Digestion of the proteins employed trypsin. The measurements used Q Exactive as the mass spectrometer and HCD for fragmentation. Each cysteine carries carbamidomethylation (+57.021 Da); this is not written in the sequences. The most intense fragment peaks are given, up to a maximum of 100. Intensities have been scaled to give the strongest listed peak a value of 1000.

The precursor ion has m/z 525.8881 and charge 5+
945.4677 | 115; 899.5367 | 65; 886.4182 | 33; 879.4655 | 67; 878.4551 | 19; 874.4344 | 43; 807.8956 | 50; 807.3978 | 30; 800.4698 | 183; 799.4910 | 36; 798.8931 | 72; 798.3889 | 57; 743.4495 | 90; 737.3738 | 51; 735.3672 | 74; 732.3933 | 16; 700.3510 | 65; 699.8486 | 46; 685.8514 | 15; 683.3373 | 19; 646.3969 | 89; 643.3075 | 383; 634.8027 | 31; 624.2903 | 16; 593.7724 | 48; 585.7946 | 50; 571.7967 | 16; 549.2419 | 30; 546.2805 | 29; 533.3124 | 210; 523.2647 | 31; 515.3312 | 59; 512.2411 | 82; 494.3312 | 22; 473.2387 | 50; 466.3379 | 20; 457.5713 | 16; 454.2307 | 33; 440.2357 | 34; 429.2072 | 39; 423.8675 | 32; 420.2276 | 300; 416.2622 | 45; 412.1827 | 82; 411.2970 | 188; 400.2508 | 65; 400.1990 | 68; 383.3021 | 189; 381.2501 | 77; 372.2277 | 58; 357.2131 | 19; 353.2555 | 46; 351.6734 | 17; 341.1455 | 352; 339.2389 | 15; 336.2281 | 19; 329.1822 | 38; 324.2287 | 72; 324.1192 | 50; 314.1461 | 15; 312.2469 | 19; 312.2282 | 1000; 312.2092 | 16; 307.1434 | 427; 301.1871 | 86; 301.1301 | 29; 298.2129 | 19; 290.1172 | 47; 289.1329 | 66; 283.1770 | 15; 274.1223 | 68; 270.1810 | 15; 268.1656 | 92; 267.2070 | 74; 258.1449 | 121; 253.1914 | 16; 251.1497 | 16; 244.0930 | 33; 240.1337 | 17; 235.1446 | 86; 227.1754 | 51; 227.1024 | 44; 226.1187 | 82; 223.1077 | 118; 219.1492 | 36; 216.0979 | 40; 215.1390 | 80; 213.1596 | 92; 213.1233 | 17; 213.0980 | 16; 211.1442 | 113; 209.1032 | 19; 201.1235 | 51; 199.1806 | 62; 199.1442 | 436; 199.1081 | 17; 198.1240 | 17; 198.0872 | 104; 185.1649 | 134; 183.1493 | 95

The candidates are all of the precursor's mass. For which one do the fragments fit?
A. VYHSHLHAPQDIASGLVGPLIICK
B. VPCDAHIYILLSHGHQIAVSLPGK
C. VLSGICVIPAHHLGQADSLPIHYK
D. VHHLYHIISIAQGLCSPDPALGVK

Option A. Matched b and y fragment ions: 20 for A, 1 for B, 2 for C and 1 for D.

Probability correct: 0.99
What each peak is: ASG-H2O internal = 198.0872, ASG internal = 216.0979, a2 = 235.1446, SGL-H2O internal = 240.1337, SGL internal = 258.1449, GPL internal = 268.1656, GLV internal = 270.1810, y2-H2O = 289.1329, y2-NH3 = 290.1172, y2 = 307.1434, PLI internal = 324.2287, IASG internal = 329.1822, PQD internal = 341.1455, SGLV internal = 357.2131, y6++ = 372.2277, GPLI internal = 381.2501, b3 = 400.1990, APQD internal = 412.1827, y3 = 420.2276, b11+++ = 429.2072, PQDI internal = 454.2307, b8++ = 473.2387, y4 = 533.3124, b10++ = 585.7946, b5 = 624.2903, b11++ = 643.3075, y5 = 646.3969, b12++ = 699.8486, b12++ iso1 = 700.3510, b13++ = 735.3672, b6 = 737.3738, y6 = 743.4495, b15-H2O++ = 798.3889, b15-H2O++ iso1 = 798.8931, y7 = 800.4698, b15++ = 807.3978, b15++ iso1 = 807.8956, b7 = 874.4344, y8 = 899.5367, b8 = 945.4677